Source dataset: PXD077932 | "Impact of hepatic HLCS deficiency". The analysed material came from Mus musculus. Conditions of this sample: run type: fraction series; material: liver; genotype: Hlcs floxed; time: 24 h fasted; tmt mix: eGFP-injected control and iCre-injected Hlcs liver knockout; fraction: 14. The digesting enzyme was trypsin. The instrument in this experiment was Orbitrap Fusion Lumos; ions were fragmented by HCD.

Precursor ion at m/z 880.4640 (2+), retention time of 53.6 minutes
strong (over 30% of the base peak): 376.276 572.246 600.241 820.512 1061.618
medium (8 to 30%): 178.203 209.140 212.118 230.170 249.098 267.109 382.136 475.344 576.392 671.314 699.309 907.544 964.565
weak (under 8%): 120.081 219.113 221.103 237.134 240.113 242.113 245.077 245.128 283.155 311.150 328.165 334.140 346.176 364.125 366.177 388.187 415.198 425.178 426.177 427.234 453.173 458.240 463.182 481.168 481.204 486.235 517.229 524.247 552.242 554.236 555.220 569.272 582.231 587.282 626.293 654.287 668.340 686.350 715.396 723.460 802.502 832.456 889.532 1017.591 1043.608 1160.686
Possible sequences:
- FADEHVPGSPFTVK[+229.1629] (99%)
PTMs: a TMT 6/10/11-plex tag on K14
Elemental formula: C79[13C]4H123N18[15N]O23
Matched intensity: 83%
Backbone bonds with an ion: 12 of 13
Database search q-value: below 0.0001
Organism: Mus musculus
Neutral mass: 1758.913 Da
Residues whose order the peaks leave open: F1-A2
Peak annotations:
* 120.08 = F immonium
* 209.14 = internal-HV-CO
* 219.11 = b2
* 230.17 = cleaved tag
* 237.13 = internal-HV
* 242.11 = internal-PGS
* 245.08 = internal-DE
* 245.13 = internal-PF
* 249.10 = internal-EH-H2O
* 267.11 = internal-EH
* 328.17 = internal-PFT-H2O
* 334.14 = b3
* 346.18 = internal-PFT
* 364.13 = internal-DEH-H2O
* 366.18 = internal-EHV
* 376.28 = y1
* 382.14 = internal-DEH
* 453.17 = internal-ADEH
* 463.18 = b4
* 475.34 = y2
* 481.20 = internal-DEHV
* 486.24 = internal-PGSPF
* 572.25 = a5
* 576.39 = y3
* 582.23 = b5-H2O
* 587.28 = internal-PGSPFT
* 600.24 = b5
* 671.31 = a6
* 699.31 = b6
* 723.46 = y4
* 802.50 = y5-H2O
* 820.51 = y5
* 889.53 = y6-H2O
* 907.54 = y6
* 964.57 = y7
* 1043.61 = y8-H2O
* 1061.62 = y8
* 1160.69 = y9